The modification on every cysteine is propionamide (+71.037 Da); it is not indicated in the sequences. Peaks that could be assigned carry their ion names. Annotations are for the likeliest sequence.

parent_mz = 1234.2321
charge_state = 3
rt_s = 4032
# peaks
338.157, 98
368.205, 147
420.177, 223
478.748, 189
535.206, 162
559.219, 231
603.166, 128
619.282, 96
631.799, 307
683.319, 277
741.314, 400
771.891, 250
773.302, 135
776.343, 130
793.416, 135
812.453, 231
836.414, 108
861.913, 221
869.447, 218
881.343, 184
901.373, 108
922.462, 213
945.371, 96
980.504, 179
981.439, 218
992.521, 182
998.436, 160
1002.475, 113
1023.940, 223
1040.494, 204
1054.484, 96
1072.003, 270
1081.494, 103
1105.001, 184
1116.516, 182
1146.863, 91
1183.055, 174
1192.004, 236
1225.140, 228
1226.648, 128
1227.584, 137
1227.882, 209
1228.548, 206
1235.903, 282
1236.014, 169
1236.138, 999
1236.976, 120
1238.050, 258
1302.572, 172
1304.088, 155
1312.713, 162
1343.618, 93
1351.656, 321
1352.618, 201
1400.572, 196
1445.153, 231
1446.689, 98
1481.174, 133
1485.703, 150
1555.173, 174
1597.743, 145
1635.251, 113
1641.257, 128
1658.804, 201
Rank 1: no confident match
Measured neutral mass: 3699.674 Da

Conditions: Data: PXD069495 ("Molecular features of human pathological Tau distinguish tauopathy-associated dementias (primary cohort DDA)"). The sample material stems from Homo sapiens. The sample: material: cerebral cortex; clinical group: chronic traumatic encephalopathy; extract: sarkosyl-insoluble fraction. Proteins were digested with trypsin. Data acquired on timsTOF Pro.